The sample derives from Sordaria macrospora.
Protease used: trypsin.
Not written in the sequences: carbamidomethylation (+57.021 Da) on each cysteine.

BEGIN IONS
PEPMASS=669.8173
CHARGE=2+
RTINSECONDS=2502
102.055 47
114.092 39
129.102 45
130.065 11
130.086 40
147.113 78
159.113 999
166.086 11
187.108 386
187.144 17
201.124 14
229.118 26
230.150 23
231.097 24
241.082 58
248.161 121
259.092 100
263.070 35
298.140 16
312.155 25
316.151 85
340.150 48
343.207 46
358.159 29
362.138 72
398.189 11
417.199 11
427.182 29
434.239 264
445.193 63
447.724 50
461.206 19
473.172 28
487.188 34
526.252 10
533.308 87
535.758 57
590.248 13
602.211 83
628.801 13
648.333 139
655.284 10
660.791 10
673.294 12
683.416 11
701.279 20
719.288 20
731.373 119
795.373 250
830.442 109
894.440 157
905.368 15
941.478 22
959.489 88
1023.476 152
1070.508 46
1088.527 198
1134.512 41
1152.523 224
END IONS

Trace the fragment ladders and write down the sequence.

Precursor at m/z 669.8173 and 2+, hence neutral mass 1337.620 Da.

From the C-terminus, the y series, with water plus one proton (19.018) as its origin:
y1 147.113: +128.095 = K
y2 248.161: +101.048 = T
y3 434.239: +186.078 = W
y4 533.308: +99.069 = V
y5 648.333: +115.025 = D
y6 795.373: +147.040 = M(+15.99)
y7 894.440: +99.067 = V
y8 1023.476: +129.036 = E
y9 1152.523: +129.047 = E
From: last y ion; to: whole peptide (MH+); difference: 186.10 = a gap that fits S + V (order open)

b ions in order from the N-terminus, measured from a proton (1.007):
b2 187.108: +186.101 = a gap that fits S + V (order open)
b3 316.151: +129.043 = E
b4 445.193: +129.042 = E

Sequence with mass gaps: [186.101 Da]EEVM(+15.99)DVWTK.

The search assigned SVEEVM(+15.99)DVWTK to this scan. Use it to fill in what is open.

186.101: SV, 186.100 by calculation
Calculated mass 1337.617 Da; observed 1337.620 Da.

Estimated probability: 99%
Peak labels: [(147.11, "y1"), (248.16, "y2"), (434.24, "y3"), (533.31, "y4"), (648.33, "y5"), (795.37, "y6"), (398.19, "y6²⁺"), (894.44, "y7"), (447.72, "y7²⁺"), (1023.48, "y8"), (1152.52, "y9"), (187.11, "b2"), (316.15, "b3"), (445.19, "b4"), (129.10, "y1-H2O"), (130.09, "y1-NH3"), (230.15, "y2-H2O"), (731.37, "y6-CH4SO"), (830.44, "y7-CH4SO"), (959.49, "y8-CH4SO"), (1088.53, "y9-CH4SO"), (1134.51, "y9-H2O"), (298.14, "b3-H2O"), (427.18, "b4-H2O"), (526.25, "b5-H2O"), (159.11, "a2"), (417.20, "a4"), (201.12, "internal VE-CO"), (229.12, "internal VE"), (231.10, "internal EE-CO"), (241.08, "internal EE-H2O"), (259.09, "internal EE"), (263.07, "internal M(+15.99)D"), (340.15, "internal VEE-H2O"), (358.16, "internal VEE"), (362.14, "internal VM(+15.99)D"), (461.21, "internal VM(+15.99)DV"), (102.06, "imm. E")]